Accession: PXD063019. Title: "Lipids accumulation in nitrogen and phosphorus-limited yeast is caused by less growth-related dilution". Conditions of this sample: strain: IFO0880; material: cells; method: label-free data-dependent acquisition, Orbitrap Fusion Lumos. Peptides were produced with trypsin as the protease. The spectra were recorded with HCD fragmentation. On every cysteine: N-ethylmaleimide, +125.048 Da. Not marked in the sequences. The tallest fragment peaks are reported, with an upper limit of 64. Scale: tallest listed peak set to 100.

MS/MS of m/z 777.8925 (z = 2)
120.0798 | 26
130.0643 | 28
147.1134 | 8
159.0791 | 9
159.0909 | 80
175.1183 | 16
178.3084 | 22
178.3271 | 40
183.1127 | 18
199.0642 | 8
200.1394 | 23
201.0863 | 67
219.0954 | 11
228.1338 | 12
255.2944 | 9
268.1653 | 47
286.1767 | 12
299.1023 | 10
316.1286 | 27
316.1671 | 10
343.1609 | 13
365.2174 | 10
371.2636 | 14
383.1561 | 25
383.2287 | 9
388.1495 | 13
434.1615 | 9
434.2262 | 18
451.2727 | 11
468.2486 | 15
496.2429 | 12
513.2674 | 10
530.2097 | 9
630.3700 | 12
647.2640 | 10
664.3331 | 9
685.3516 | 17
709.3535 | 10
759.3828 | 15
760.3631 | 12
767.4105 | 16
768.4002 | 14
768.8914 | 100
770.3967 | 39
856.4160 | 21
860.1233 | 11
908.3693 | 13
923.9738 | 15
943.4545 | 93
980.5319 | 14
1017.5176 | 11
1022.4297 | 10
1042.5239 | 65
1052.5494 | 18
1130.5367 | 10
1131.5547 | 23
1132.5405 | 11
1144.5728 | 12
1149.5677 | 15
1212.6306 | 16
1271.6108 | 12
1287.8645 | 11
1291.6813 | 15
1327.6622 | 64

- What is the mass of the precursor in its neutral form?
  The expression (m/z − 1.00728) × 2 evaluates to 1553.770 Da.

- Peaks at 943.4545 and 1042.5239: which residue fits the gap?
  Subtraction gives 99.0694, which matches the residue mass of valine (V) (99.0684).

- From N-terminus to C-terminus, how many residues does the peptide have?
  13 residues in total.

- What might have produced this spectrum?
  QVDGLVSFEEYIR - 99%

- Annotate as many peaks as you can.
  Imm-F	120.0798
y(1)	175.1183
a(2)	200.1394
b(2)	228.1338
b(3)	343.1609
b(4)-NH3	383.1561
y(3)	451.2727
b(5)-NH3	496.2429
b(5)	513.2674
y(11)(2+)	664.3331
y(5)	709.3535
prec-H2O(2+)	768.8914
y(6)	856.4160
y(7)	943.4545
y(8)	1042.5239
y(10)	1212.6306
y(11)	1327.6622

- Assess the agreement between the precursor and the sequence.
  The calculated value is m/z 777.8936, and the resulting error is -1.4 ppm.